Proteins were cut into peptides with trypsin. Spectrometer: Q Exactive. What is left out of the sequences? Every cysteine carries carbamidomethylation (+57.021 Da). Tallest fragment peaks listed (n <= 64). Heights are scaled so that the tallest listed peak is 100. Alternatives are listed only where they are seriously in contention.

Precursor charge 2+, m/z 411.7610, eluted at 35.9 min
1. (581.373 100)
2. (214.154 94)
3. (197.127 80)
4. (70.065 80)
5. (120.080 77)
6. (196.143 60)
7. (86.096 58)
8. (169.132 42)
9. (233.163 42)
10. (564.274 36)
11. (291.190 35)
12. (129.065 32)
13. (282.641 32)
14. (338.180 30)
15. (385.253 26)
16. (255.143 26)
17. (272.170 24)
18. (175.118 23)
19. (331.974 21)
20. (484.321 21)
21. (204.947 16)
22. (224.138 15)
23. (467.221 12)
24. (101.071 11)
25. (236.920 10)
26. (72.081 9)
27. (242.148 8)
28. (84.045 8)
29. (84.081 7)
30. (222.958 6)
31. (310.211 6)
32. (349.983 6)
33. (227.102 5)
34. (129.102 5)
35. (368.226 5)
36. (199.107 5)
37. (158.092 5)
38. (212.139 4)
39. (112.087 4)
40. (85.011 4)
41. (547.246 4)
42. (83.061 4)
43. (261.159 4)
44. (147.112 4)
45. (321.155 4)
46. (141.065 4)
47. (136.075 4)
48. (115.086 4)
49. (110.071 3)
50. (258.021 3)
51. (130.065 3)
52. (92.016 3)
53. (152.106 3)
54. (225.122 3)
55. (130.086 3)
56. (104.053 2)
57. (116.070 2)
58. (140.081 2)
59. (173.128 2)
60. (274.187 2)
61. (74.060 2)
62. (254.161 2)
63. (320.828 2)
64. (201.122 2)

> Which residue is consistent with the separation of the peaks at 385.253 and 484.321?
Measured gap 99.068 versus residue mass 99.068: a match to valine (V).

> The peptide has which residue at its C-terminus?
Arginine [R].

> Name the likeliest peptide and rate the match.
QIPVIPR
Estimated confidence: high

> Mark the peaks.
imm. P	70.065
imm. V	72.081
imm. Q-17	84.045
imm. L/I	86.096
a1	101.071
imm. R-17	112.087
y1-17	158.092
int PV-28	169.132
y1	175.118
int PV	197.127
a2	214.154
b2-18	224.138
b2-17	225.122
b2	242.148
y2-18	254.161
y2-17	255.143
y2	272.170
y5^2+	291.190
int IPV	310.211
y3-17	368.226
y3	385.253
y4	484.321
y5	581.373

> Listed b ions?
b2.